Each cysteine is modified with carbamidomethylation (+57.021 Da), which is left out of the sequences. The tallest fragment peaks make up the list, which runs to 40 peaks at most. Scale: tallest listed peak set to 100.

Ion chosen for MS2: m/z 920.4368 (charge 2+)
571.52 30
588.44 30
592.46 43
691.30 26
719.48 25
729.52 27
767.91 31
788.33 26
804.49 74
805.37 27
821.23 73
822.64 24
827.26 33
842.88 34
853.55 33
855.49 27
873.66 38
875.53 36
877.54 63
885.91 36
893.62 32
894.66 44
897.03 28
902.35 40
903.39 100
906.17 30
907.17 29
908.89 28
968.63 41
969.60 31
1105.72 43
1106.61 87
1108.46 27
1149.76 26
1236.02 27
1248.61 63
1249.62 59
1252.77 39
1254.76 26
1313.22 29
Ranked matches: {"SLCNIFHFQTPSSSSK": "fairly confident"}
Modified residues: only the fixed ones; Theoretical neutral mass: 1838.8621 Da; Precursor mass error: -1.7 ppm; Matched intensity: 24%; Backbone bonds with an ion: 4 of 15; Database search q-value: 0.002; From protein: Probable helicase senataxin (Setx, A2AKX3); Residues: 1635-1650; Order not fixed by the main ion series: S1-I5, F8-T10, P11-K16
Annotation:
* 588.44 = b5
* 592.46 = y6
* 855.49 = b7-NH3
* 968.63 = y9
* 969.60 = y9 M+1
* 1105.72 = y10
* 1248.61 = b10
* 1249.62 = b10 M+1
* 1252.77 = y11

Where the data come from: The sample material stems from Mus musculus. Recorded for this sample: strain: Neuro2A; material: cells; extract: anti-FLAG immunoprecipitate. The peptides result from digestion with trypsin. MS instrument: LTQ Orbitrap. Fragment masses are of low resolution, good to about 0.5 m/z.